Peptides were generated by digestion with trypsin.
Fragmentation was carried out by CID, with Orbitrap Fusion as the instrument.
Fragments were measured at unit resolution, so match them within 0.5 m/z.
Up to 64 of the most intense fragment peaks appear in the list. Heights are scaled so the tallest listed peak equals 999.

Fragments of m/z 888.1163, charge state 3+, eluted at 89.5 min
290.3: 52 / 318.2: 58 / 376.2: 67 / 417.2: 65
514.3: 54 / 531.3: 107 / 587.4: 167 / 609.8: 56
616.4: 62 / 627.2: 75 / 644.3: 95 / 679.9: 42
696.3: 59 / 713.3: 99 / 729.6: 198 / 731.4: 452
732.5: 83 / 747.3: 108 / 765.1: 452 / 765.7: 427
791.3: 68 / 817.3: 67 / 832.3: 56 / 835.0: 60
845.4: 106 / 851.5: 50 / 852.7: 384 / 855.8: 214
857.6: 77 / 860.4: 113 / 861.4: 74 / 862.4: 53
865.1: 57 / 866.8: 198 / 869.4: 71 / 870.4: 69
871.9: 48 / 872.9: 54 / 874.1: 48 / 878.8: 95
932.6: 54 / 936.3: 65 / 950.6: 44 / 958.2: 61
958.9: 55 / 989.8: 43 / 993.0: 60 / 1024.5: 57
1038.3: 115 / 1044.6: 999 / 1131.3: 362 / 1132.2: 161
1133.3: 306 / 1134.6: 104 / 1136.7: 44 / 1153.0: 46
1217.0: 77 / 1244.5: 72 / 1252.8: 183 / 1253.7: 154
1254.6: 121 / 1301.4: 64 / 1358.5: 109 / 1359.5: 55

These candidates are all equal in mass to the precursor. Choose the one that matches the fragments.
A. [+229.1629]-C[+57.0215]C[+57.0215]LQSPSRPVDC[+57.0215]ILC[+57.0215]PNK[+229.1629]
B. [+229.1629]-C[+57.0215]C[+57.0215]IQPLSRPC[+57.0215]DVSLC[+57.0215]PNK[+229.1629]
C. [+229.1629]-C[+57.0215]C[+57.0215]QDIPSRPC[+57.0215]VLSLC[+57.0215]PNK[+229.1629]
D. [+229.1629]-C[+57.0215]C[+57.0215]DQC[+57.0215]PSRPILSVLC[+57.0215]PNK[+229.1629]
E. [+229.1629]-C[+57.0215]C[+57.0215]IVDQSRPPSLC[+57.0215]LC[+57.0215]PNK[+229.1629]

A
Matched b and y ions: 14 for A, 10 for B, 10 for C, 10 for D and 10 for E.

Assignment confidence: secure
Identified fragments:
- 376.2: y1
- 587.4: y3
- 747.3: y4
- 860.4: y5
- 1133.3: y7
- 936.3: y14++
- 791.3: b4
- 609.8: b8++
- 765.1: b11++
- 845.4: b12++
- 1038.3: b15++
- 1044.6: b7-H2O